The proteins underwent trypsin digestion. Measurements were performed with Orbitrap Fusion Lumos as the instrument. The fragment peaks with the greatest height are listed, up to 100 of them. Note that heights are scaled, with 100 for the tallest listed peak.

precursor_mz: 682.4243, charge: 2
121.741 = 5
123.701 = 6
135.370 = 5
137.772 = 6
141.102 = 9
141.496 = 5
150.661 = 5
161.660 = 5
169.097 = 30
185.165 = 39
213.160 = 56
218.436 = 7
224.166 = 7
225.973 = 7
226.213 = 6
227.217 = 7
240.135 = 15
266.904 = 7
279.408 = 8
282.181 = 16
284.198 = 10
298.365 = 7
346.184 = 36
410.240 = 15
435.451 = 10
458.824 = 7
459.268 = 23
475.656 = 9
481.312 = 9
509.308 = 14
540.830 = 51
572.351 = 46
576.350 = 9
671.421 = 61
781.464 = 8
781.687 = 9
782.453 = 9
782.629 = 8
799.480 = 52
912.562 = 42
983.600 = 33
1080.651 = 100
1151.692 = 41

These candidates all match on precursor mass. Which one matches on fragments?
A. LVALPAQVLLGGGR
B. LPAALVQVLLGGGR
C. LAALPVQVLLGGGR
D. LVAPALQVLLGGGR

The answer is D, LVAPALQVLLGGGR. Ion matches (b and y): 11 for A, 6 for B, 5 for C and 13 for D.

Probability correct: 0.99
Labelled peaks:
AP-CO internal: 141.102
AP internal: 169.097
a2: 185.165
b2: 213.160
APA internal: 240.135
PAL internal: 282.181
b3: 284.198
y4: 346.184
PALQ internal: 410.240
y5: 459.268
PALQV internal: 509.308
y11 2+: 540.830
y6: 572.351
y12 2+: 576.350
y7: 671.421
y8-NH3: 782.453
y8: 799.480
y9: 912.562
y10: 983.600
y11: 1080.651
y12: 1151.692